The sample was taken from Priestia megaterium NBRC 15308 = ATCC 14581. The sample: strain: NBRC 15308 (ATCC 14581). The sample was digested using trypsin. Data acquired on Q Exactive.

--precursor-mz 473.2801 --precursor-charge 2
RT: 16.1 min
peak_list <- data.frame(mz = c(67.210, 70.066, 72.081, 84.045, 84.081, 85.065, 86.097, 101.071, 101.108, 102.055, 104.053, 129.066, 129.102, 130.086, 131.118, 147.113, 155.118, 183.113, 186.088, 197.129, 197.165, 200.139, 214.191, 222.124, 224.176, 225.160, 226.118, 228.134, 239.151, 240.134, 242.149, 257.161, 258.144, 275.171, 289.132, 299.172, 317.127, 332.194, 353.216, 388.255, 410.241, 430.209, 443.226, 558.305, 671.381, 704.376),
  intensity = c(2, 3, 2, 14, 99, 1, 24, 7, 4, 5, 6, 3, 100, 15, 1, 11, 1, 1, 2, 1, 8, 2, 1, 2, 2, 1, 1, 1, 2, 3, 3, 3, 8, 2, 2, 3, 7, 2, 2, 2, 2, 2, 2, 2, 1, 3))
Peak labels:
* 147.113 = y1 +K
* 275.171 = y2 +Q
* 388.255 = y3 +L
* 704.376 = y6 +NAM
* 558.305 = b5
* 129.102 = y1-18
* 130.086 = y1-17
* 257.161 = y2-18
* 258.144 = y2-17
* 224.176 = b2-18
* 225.160 = b2-17
* 410.241 = b4-17
* 101.108 = a1
* 214.191 = a2
* 299.172 = int INA
* 317.127 = int NAM
* 430.209 = int INAM
* 84.045 = imm Q-17
* 84.081 = imm K-17
* 86.097 = imm L/I
* 101.071 = imm Q
* 104.053 = imm M
Putative peptide: KINAMLQK
Probability correct: 0.99
Formula: C41H76N12O11S; Precursor mass error: -2.2 ppm; From protein: Global transcriptional regulator CodY (codY, A0A0B6AJ62); Position in protein: 9-16; Precursor neutral mass: 944.546 Da